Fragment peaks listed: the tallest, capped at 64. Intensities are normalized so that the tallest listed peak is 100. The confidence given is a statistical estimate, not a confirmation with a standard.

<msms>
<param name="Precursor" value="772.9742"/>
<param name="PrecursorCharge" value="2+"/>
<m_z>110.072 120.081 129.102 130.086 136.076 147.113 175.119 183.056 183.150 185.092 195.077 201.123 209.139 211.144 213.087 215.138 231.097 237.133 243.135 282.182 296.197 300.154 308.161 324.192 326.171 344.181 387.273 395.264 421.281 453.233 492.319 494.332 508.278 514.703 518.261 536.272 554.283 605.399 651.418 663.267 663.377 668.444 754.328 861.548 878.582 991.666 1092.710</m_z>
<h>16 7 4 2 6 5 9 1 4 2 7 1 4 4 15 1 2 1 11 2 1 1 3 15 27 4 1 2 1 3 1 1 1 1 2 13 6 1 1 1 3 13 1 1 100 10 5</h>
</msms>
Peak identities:
175.119: y1 +R
387.273: y3 +LV
668.444: y6 +PLA
878.582: y8 +PL
991.666: y9 +L
1092.710: y10 +T
324.192: b3 +[Gln->pyro-Glu]-QVL
453.233: b4 +E
554.283: b5 +T
651.418: y6-NH3
861.548: y8-NH3
536.272: b5-H2O
296.197: a3
183.150: LP-CO internal
211.144: LP internal
213.087: ET-H2O internal
215.138: TL internal
231.097: ET internal
243.135: LE internal
282.182: PLA internal
326.171: LET-H2O internal
344.181: LET internal
395.264: LPLA internal
421.281: LPLP internal
492.319: PLPLA internal
494.332: PLALV internal
605.399: PLPLAL internal
Shortlist: {"[Gln->pyro-Glu]-QVLETLPLPLALVR": "firm"}
Modified residues: cyclisation to pyroglutamate on the N-terminus; Chemical formula: C73H125N17O19; Precursor error: +0.1 ppm; Intensity explained: 79%; Neutral mass: 1543.934 Da

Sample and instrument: The study's record names Spodoptera frugiperda and Trichoplusia ni. Sample details: strain: Sf21; material: cells; extract: tryptic peptides, high pH reversed-phase prefractionated; method: MaxQuant Andromeda peak list, HCD FTMS. For digestion, trypsin was used. Peaks come from MaxQuant's processed lists, in which most multiply charged fragments are given as 1+.